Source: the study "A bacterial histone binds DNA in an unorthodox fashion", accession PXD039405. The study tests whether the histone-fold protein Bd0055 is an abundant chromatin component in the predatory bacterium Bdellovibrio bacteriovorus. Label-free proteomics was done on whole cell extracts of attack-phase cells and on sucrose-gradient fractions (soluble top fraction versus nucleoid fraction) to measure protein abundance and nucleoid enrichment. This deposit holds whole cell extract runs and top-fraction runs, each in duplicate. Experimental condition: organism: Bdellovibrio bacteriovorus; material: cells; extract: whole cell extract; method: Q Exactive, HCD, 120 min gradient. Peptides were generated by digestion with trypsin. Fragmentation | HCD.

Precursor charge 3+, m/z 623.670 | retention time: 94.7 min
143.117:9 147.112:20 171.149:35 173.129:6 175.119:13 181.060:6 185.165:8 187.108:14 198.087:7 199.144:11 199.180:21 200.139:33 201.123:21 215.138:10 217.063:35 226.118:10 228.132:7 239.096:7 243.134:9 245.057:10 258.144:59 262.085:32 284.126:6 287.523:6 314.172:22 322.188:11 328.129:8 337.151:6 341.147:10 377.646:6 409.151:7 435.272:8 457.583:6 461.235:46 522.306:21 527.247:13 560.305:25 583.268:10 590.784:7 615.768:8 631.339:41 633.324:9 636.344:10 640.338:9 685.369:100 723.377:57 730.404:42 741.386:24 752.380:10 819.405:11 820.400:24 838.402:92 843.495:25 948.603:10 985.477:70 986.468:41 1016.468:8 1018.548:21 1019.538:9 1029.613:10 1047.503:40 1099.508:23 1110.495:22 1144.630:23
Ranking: {"SGLIEPQDK[Carboxymethyl]IVAVGQEK": 0.70, "anything else": 0.30}
Marked peaks: y1 at 147.112; internal AVG at 228.132; b3 at 258.144; internal PQD at 341.147; y4 at 461.235; internal PQDK[Carboxymethyl] at 527.247; y5 at 560.305; y6 at 631.339; y12^2 at 685.369; y7 at 730.404; y13-NH3^2 at 741.386; y8 at 843.495; y10 at 1144.630